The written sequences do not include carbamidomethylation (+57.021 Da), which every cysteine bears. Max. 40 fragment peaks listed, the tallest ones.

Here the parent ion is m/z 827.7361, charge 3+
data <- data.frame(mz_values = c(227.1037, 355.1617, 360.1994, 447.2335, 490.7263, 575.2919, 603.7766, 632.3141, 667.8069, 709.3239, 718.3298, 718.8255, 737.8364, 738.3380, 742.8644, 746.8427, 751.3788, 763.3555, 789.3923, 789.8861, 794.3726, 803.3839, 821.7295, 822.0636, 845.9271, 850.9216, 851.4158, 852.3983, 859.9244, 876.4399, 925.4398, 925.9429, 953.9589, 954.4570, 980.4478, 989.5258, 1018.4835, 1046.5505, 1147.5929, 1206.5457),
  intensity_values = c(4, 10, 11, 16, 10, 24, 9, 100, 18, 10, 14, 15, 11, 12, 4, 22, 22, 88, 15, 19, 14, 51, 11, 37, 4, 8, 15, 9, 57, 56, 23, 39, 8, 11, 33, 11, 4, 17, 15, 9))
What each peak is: 360.1994 y4, 447.2335 y5 +S, 575.2919 y7 +GA, 632.3141 y8 +G, 763.3555 y9 +M, 876.4399 y10 +L, 989.5258 y11 +L, 1046.5505 y12 +G, 1147.5929 y13 +T, 751.3788 y16^2 +PEQ, 980.4478 b10, 490.7263 b10^2, 1206.5457 b12 +PE, 603.7766 b12^2, 667.8069 b13^2 +Q, 718.3298 b14^2 +T, 746.8427 b15^2 +G, 803.3839 b16^2 +L, 859.9244 b17^2 +L, 925.4398 b18^2 +M, 953.9589 b19^2 +G, 742.8644 y16-NH3^2, 709.3239 b14-H2O^2, 737.8364 b15-H2O^2, 794.3726 b16-H2O^2, 850.9216 b17-H2O^2, 851.4158 b17-NH3^2, 821.7295 parent-H2O^3, 822.0636 parent-NH3^3, 227.1037 int(PE), 355.1617 int(EQP), 718.8255 b14^2 isotope, 738.3380 b15-H2O^2 isotope, 925.9429 b18^2 isotope, 954.4570 b19^2 isotope
Top hit: PGLSHSGSEQPEQTGLLMGGASGGAR
Reliability: 90%
Alternative assignments: none found
Formula: C101H165N33O38S
Calculated monoisotopic mass: 2480.1714 Da
Precursor error: +6.1 ppm
Cleavages seen: 11 of 25
Protein match: Basal cell adhesion molecule (BCAM, P50895)
Position in protein: 593-618
Taxon: Homo sapiens
Order taken from the database: P1-Q10, P11-E12, G20-A21, G23-R26

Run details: Source organism: Homo sapiens. The data were collected using HCD fragmentation.